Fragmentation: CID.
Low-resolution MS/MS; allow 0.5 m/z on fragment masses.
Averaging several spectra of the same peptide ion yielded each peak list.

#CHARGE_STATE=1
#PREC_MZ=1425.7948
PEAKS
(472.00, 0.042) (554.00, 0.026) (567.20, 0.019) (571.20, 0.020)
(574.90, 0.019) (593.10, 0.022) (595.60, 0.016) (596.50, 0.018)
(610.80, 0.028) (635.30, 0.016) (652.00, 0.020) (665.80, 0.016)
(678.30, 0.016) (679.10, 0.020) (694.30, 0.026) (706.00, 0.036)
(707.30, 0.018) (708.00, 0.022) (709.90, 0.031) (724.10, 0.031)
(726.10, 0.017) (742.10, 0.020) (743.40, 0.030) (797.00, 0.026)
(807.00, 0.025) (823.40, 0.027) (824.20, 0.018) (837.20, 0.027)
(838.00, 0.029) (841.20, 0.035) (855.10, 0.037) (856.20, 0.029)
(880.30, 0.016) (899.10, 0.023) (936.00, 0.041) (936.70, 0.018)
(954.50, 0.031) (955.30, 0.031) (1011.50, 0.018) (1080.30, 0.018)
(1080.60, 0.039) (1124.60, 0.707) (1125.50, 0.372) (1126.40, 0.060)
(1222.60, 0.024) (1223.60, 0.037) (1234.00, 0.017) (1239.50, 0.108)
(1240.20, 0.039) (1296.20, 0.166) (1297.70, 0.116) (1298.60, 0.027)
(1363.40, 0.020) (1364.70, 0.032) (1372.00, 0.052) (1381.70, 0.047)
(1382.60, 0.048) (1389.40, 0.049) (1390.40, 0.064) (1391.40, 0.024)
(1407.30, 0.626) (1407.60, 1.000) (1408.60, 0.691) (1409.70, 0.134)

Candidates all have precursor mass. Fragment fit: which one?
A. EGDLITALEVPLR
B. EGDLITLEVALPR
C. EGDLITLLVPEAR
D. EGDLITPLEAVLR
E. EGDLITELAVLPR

C
Matched b and y fragment ions: 5 for A, 5 for B, 9 for C, 5 for D and 4 for E.

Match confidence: very strong
Fragment ions:
  1124.60 y10
  1125.50 y10 13C
  1239.50 y11
  1407.60 precursor-H2O